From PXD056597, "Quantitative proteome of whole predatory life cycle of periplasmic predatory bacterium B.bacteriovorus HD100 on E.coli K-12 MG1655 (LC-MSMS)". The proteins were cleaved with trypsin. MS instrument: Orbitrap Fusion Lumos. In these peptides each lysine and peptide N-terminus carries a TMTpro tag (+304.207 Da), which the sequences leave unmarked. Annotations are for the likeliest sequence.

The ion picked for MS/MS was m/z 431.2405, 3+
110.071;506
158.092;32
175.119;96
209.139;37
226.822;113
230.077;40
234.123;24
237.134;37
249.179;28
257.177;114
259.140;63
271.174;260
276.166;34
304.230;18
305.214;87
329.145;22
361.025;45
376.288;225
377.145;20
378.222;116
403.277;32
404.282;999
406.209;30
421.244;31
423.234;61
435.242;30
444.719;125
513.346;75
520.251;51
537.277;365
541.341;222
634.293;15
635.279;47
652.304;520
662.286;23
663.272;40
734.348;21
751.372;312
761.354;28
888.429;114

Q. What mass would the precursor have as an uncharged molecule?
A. The calculation (m/z − 1.00728) × 3 returns 1290.700 Da.

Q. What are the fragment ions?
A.
- 110.071: H immonium
- 158.092: y1-NH3+
- 175.119: y1+
- 209.139: int(HV-CO)
- 230.077: int(DN)
- 237.134: int(HV)
- 259.140: y2-NH3+
- 271.174: b2++
- 276.166: y2+
- 305.214: tag ion
- 329.145: int(VDN)
- 376.288: a1+
- 377.145: int(DNF)
- 378.222: b4++
- 404.282: b1+
- 406.209: y3-NH3+
- 423.234: y3+
- 435.242: b5++
- 444.719: y7++
- 513.346: a2+
- 520.251: y4-NH3+
- 537.277: y4+
- 541.341: b2+
- 634.293: y5-H2O+
- 635.279: y5-NH3+
- 652.304: y5+
- 734.348: y6-NH3+
- 751.372: y6+
- 888.429: y7+

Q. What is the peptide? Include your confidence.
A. VHVDNFTR
Posterior probability: 99%